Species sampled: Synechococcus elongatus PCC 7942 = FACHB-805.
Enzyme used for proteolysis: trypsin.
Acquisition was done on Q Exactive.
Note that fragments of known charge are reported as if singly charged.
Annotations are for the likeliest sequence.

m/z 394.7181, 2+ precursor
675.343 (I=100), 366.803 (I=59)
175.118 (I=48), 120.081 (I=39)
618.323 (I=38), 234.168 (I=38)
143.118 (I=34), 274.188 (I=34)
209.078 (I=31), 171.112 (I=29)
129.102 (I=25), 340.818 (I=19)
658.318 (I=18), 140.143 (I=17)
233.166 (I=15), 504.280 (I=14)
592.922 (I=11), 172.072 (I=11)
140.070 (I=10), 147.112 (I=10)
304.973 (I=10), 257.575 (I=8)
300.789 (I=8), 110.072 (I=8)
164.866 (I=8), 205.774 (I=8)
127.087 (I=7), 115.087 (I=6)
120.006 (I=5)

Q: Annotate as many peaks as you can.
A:
175.118	y1+ +R
274.188	y2+ +V
504.280	y4+ +TE
618.323	y5+ +N
675.343	y6+ +G
171.112	b2+ +LG
658.318	y6-NH3+
143.118	a2+
172.072	int. GN

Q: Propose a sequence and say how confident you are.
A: LGNTEVR (99%)

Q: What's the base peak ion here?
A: m/z 675.343 corresponds to y6+, i.e. the last 6 residues (GNTEVR), charge 1+.

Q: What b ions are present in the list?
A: b2.

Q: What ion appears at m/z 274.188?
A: Ion: y2+. m/z: 274.188. Corresponds to the last 2 residues (VR), charge 1+.

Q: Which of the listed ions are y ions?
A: y1, y2, y4, y5 and y6.